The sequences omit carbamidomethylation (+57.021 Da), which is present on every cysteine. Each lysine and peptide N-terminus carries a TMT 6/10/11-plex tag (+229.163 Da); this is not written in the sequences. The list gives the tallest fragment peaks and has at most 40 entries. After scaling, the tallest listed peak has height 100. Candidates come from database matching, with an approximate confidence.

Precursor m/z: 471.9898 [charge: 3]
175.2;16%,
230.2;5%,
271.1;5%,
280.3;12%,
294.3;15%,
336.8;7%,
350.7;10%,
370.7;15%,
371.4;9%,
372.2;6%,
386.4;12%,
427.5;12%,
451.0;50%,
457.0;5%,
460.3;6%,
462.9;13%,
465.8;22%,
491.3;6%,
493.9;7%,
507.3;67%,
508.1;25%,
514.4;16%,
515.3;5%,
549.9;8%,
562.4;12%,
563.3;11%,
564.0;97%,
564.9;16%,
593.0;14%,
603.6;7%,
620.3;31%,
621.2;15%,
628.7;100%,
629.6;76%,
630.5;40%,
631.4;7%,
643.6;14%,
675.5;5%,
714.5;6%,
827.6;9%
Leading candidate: KLAELLLR
Match probability: 0.99
Elemental formula: C60[13C]8H122N14[15N]2O15
Calculated mass: 1412.9485 Da
Explained intensity: 43%
Species: Homo sapiens
Precursor neutral mass: 1412.948 Da
Order not shown by the fragments: none
Matched peaks: {"175.2": "y1", "271.1": "y2-NH3", "294.3": "b1²⁺", "350.7": "b2²⁺", "386.4": "b3²⁺", "451.0": "b4²⁺", "507.3": "b5²⁺", "514.4": "y4", "515.3": "y4 iso1", "564.0": "b6²⁺", "620.3": "b7²⁺", "643.6": "y5", "714.5": "y6", "827.6": "y7"}

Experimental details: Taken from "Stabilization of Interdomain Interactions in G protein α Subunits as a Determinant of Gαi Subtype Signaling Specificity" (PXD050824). This sample is of Homo sapiens origin. Digestion of the proteins employed trypsin. Run on Orbitrap Fusion, fragmented with CID. Fragments were measured at unit resolution, so match them within 0.5 m/z.